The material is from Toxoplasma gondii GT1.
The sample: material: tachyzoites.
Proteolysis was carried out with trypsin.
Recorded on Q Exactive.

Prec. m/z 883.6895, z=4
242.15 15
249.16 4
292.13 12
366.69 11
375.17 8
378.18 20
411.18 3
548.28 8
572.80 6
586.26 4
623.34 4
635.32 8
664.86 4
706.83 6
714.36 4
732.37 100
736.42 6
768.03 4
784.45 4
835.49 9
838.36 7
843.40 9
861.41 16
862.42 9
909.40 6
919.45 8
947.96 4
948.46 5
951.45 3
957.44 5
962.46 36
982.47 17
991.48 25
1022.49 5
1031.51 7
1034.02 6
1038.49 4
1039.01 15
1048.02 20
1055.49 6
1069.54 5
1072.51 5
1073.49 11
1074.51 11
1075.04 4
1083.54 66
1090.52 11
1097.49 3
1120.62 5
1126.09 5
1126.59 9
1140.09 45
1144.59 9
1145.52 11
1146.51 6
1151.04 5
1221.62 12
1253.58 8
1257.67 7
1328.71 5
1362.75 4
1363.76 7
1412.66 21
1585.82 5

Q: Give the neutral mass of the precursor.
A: Result 3530.729 Da; calc: (m/z − 1.00728) × 4.

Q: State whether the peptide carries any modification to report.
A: Yes; carbamidomethylation on C10 and carbamidomethylation on C32.

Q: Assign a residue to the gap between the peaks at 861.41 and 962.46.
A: The gap is 101.05, which matches threonine (T), residue mass 101.05.

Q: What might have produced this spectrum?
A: GGVRPFGLSC(+57.02)LIAGAEHDGSIALYQTEPSGIC(+57.02)AK
Confidence: 0.99

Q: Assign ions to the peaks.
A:
732.37 → y(7)
1083.54 → b(22)^2
1140.09 → b(23)^2
962.46 → y(9)
991.48 → b(20)^2
1048.02 → b(21)^2
378.18 → y(3)
982.47 → b(20)-H2O^2
861.41 → y(8)
242.15 → IAG internal
1039.01 → b(21)-H2O^2
1221.62 → b(24)^2
292.13 → YQ internal
1073.49 → y(10)-NH3
1090.52 → y(10)
366.69 → y(7)^2
843.40 → y(8)-H2O
1126.59 → b(11)-H2O
1144.59 → b(11)
1253.58 → y(11)
635.32 → y(6)
548.28 → y(5)
919.45 → b(18)^2
1257.67 → b(12)
1031.51 → b(10)
572.80 → b(11)^2
1022.49 → y(29)^3
1585.82 → b(16)
948.46 → b(19)^2 iso1
1072.51 → y(10)-H2O
1328.71 → b(13)
664.86 → b(13)^2
947.96 → b(19)^2
714.36 → y(7)-H2O
586.26 → PSGIC(+57.02)A internal
1038.49 → y(19)^2

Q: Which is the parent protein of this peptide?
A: Proteasome subunit alpha type (TGGT1_258150, A0A125YZI1), residues 122 to 155.

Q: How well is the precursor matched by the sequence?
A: The computed m/z is 883.6894; the error is therefore +0.1 ppm.